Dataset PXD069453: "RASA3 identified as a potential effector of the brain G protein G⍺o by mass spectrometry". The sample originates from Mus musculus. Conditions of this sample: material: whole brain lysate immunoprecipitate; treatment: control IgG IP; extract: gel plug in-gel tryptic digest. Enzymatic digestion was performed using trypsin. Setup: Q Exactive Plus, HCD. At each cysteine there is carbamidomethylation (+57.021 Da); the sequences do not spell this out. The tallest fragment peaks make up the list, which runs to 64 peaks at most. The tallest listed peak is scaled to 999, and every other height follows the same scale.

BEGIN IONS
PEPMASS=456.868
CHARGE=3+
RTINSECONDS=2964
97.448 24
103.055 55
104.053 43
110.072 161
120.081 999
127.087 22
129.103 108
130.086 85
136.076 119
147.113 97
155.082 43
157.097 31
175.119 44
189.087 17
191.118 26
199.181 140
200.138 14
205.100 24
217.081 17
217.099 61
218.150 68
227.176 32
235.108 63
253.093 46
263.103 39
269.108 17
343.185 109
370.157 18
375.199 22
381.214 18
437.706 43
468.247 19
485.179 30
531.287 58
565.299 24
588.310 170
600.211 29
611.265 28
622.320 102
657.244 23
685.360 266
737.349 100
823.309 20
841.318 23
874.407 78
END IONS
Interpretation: FDTMHDGPSYAK - near certain, 99%
Modified residues: none; Calculated monoisotopic mass: 1367.5816 Da; Intensity explained: 68%; Precursor neutral mass: 1367.582 Da; Order taken from the database: T3-M4
Matched peaks:
* 104.053 = imm(M)
* 110.072 = imm(H)
* 120.081 = imm(F)
* 127.087 = int(GP-CO)
* 129.103 = y1-H2O
* 130.086 = y1-NH3
* 136.076 = imm(Y)
* 147.113 = y1
* 155.082 = int(GP)
* 189.087 = int(DT-CO)
* 200.138 = y2-H2O
* 217.081 = int(DT)
* 218.150 = y2
* 235.108 = a2
* 253.093 = int(HD)
* 263.103 = b2
* 269.108 = int(MH)
* 370.157 = int(TMH)
* 381.214 = y3
* 437.706 = y8(2+)
* 468.247 = y4
* 485.179 = int(DTMH)
* 565.299 = y5
* 611.265 = y11(2+)
* 622.320 = y6
* 737.349 = y7
* 874.407 = y8